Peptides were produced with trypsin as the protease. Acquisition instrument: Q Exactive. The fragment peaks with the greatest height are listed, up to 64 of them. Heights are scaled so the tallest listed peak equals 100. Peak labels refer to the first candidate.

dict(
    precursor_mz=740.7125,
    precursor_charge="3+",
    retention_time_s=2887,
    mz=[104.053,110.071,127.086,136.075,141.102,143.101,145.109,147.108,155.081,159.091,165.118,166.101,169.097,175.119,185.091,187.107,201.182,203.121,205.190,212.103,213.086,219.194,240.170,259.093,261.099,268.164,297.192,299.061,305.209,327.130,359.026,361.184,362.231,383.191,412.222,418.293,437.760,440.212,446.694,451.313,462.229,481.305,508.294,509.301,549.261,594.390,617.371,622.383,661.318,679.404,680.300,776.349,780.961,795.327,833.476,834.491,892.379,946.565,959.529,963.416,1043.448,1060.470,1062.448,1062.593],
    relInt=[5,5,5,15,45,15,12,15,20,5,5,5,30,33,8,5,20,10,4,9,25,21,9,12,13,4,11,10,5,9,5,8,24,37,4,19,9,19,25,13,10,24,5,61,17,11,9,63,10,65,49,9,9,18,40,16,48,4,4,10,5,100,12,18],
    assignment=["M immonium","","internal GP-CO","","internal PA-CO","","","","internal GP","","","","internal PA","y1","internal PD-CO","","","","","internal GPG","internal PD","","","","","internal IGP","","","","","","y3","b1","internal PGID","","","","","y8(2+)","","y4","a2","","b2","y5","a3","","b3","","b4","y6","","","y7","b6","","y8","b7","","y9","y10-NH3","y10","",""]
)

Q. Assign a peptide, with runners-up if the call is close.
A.
1) (itraq8)-GFIGPGIDVPAPDMSTGER (prob. 0.99)